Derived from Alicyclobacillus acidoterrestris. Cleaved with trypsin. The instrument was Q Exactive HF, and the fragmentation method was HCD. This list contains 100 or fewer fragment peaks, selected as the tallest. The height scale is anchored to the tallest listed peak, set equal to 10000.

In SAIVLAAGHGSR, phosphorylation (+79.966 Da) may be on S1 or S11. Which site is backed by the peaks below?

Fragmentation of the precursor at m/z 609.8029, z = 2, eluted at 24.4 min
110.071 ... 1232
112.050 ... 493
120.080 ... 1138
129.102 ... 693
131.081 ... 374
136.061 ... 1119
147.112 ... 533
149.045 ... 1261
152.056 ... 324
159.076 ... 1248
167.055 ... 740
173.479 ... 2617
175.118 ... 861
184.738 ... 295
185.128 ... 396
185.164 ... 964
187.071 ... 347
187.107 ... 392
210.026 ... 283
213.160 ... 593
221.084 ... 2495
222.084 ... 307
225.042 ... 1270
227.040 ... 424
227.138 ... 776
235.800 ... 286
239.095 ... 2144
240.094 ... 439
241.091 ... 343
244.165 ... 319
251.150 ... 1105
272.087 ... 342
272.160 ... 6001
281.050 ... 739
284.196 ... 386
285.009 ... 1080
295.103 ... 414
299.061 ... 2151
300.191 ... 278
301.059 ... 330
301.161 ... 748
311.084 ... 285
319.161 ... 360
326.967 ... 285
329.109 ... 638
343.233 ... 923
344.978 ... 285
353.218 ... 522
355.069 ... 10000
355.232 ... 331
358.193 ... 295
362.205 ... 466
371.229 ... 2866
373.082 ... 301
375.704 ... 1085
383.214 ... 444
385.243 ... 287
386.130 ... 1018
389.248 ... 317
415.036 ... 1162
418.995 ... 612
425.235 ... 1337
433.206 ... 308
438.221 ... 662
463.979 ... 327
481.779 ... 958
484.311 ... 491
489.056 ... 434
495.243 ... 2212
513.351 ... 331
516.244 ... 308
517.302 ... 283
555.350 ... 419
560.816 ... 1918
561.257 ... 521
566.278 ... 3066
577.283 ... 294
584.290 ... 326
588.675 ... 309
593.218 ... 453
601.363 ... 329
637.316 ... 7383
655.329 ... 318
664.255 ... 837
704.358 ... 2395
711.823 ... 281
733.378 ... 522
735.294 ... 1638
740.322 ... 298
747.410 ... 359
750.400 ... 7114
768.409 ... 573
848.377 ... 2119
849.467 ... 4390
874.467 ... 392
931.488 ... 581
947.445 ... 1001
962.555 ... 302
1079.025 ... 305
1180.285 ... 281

The modification must be on S11, not on S1, to fit b3 at 272.160, b4 at 371.229 and y8 at 848.377. The peptide is SAIVLAAGHGS[Phospho]R; the site is S11.

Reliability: 99%
Assignments:
110.071 → imm(H)
131.081 → a2
159.076 → b2
175.118 → y1
185.128 → int. AI
185.164 → int. IV-CO
213.160 → int. IV
244.165 → a3
272.160 → b3
284.196 → int. AIV
301.161 → y3-H3PO4
319.161 → y7-H3PO4(2+)
343.233 → a4
353.218 → b4-H2O
355.232 → int. VLAA
371.229 → b4
375.704 → y8-H3PO4(2+)
425.235 → y9-H3PO4(2+)
438.221 → y4-H3PO4
481.779 → y10-H3PO4(2+)
484.311 → b5
495.243 → y5-H3PO4
517.302 → y11-H3PO4(2+)
555.350 → b6
560.816 → precursor-H3PO4(2+)
593.218 → y5
637.316 → y7-H3PO4
664.255 → y6
735.294 → y7
750.400 → y8-H3PO4
848.377 → y8
849.467 → y9-H3PO4
947.445 → y9
962.555 → y10-H3PO4